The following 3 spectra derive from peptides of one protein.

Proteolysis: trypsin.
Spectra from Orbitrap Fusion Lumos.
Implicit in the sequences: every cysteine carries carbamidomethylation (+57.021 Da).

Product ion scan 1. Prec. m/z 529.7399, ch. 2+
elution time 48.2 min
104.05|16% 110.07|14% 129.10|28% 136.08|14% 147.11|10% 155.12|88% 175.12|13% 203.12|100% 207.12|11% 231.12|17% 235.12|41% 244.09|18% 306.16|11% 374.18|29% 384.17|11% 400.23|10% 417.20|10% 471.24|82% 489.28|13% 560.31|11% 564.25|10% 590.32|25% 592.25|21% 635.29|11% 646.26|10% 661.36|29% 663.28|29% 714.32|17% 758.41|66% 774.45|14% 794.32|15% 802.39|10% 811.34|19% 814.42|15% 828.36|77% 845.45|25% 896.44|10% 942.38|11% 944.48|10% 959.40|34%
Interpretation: VMNENPHAF, 99%
Fragment matches:
104.05|16% [imm(M)] 110.07|14% [imm(H)] 129.10|28% [unknown] 136.08|14% [unknown] 147.11|10% [unknown] 155.12|88% [unknown] 175.12|13% [unknown] 203.12|100% [a2] 207.12|11% [internal PH-CO] 231.12|17% [b2] 235.12|41% [internal PH] 244.09|18% [internal NE] 306.16|11% [internal PHA] 374.18|29% [y3] 384.17|11% [unknown] 400.23|10% [unknown] 417.20|10% [unknown] 471.24|82% [y4] 489.28|13% [unknown] 560.31|11% [unknown] 564.25|10% [unknown] 590.32|25% [unknown] 592.25|21% [unknown] 635.29|11% [unknown] 646.26|10% [unknown] 661.36|29% [unknown] 663.28|29% [unknown] 714.32|17% [y6] 758.41|66% [unknown] 774.45|14% [unknown] 794.32|15% [unknown] 802.39|10% [unknown] 811.34|19% [y7-NH3] 814.42|15% [unknown] 828.36|77% [y7] 845.45|25% [unknown] 896.44|10% [unknown] 942.38|11% [y8-NH3] 944.48|10% [unknown] 959.40|34% [y8]

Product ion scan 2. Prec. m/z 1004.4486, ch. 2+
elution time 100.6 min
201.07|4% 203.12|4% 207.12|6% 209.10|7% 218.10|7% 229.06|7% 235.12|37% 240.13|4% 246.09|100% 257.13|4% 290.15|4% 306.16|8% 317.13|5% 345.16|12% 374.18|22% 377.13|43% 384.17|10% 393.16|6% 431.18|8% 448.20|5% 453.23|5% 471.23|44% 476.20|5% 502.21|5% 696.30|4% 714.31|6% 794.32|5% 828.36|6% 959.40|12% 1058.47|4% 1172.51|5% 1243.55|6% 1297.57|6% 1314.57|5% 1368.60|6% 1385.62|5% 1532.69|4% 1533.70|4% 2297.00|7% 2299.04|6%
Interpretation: MNMVFAAANVMNENPHAF, 99%
Fragment matches:
201.07|4% [unknown] 203.12|4% [unknown] 207.12|6% [internal PH-CO] 209.10|7% [internal HA] 218.10|7% [a2] 229.06|7% [b2-NH3] 235.12|37% [internal PH] 240.13|4% [unknown] 246.09|100% [b2] 257.13|4% [internal AAN] 290.15|4% [internal FAA] 306.16|8% [internal PHA] 317.13|5% [unknown] 345.16|12% [internal NMV] 374.18|22% [y3] 377.13|43% [b3] 384.17|10% [unknown] 393.16|6% [unknown] 431.18|8% [unknown] 448.20|5% [a4] 453.23|5% [y4-H2O] 471.23|44% [y4] 476.20|5% [b4] 502.21|5% [unknown] 696.30|4% [y6-H2O] 714.31|6% [y6] 794.32|5% [unknown] 828.36|6% [y7] 959.40|12% [y8] 1058.47|4% [y9] 1172.51|5% [y10] 1243.55|6% [y11] 1297.57|6% [y12-NH3] 1314.57|5% [y12] 1368.60|6% [y13-NH3] 1385.62|5% [y13] 1532.69|4% [y14] 1533.70|4% [y14 M+1] 2297.00|7% [unknown] 2299.04|6% [unknown]

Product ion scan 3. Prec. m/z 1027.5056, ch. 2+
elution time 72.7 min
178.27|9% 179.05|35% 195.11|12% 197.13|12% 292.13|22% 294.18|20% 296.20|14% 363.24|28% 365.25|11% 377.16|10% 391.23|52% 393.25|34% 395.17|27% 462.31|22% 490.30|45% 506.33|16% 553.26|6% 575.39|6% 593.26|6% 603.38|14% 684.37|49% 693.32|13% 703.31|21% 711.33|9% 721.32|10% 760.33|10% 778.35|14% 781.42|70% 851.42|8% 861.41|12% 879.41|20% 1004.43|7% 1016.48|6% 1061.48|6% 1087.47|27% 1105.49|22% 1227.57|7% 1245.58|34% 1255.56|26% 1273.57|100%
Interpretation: EQHPTQGPETPAPPPVVIC, 99%
Fragment matches:
178.27|9% [unknown] 179.05|35% [y1] 195.11|12% [internal PP] 197.13|12% [internal PV] 292.13|22% [y2] 294.18|20% [internal PPV] 296.20|14% [internal PVV] 363.24|28% [unknown] 365.25|11% [unknown] 377.16|10% [b3-H2O] 391.23|52% [internal PPPV] 393.25|34% [internal PPVV] 395.17|27% [b3] 462.31|22% [unknown] 490.30|45% [internal PPPVV] 506.33|16% [internal PPVVI] 553.26|6% [unknown] 575.39|6% [unknown] 593.26|6% [b5] 603.38|14% [internal PPPVVI] 684.37|49% [y6] 693.32|13% [unknown] 703.31|21% [b6-H2O] 711.33|9% [unknown] 721.32|10% [b6] 760.33|10% [b7-H2O] 778.35|14% [b7] 781.42|70% [y7] 851.42|8% [unknown] 861.41|12% [unknown] 879.41|20% [unknown] 1004.43|7% [b9] 1016.48|6% [unknown] 1061.48|6% [unknown] 1087.47|27% [b10-H2O] 1105.49|22% [b10] 1227.57|7% [unknown] 1245.58|34% [a12] 1255.56|26% [b12-H2O] 1273.57|100% [b12]

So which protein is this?
Uncharacterized protein (g.15511, A0A1B6GPT9, Cuerna arida).

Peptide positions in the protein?
EQHPTQGPETPAPPPVVIC (151-169), MNMVFAAANVMNENPHAF (205-222), VMNENPHAF (214-222).

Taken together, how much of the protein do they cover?
The peptides include 37 of the 222 residues of the protein (17%).